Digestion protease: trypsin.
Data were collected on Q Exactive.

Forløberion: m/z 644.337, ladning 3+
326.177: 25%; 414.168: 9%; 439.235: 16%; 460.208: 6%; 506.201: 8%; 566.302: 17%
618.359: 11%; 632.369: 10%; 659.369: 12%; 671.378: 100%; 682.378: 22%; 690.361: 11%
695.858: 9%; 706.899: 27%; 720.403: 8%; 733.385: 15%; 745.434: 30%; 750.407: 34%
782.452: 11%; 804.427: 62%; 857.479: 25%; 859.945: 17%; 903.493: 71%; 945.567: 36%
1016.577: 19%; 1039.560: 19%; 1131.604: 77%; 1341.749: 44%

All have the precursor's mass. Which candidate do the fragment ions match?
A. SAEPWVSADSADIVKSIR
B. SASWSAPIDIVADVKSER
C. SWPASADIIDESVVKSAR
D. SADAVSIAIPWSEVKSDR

Best fit: B

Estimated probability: 99%
Assigned peaks: y10++ 566.302 | y5 618.359 | y12++ 671.378 | y13++ 706.899 | y6 733.385 | y14++ 750.407 | y7 804.427 | y8 903.493 | y9 1016.577 | y10 1131.604 | y12 1341.749